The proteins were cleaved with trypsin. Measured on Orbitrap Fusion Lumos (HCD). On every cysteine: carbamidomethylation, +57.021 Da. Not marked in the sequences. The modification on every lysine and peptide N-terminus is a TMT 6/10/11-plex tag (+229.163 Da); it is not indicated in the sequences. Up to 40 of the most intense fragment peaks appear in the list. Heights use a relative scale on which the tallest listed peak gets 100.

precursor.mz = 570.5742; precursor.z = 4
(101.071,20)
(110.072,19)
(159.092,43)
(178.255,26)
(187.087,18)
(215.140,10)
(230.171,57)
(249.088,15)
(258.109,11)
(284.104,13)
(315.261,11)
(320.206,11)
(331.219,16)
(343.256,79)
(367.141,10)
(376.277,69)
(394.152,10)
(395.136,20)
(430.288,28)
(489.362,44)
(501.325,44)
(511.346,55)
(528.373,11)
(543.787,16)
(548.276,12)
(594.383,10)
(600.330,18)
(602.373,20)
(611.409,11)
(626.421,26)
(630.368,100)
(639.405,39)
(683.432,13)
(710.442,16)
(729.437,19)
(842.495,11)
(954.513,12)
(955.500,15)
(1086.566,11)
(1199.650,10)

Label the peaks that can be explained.
b1 (343.256), y1 (376.277), whole tag (230.171), b3 (511.346), y2 (489.362), b4 (639.405), y3 (626.421), imm Q (101.071), imm H (110.072), y8^2+ (600.330), y7^2+ (543.787), b5 (710.442), y6-NH3 (954.513), y7 (1086.566), a1 (315.261), y5 (842.495), int(QE) (258.109), a4 (611.409), y8 (1199.650)

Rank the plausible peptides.
LPAQAQEILDESEHIK - 0.99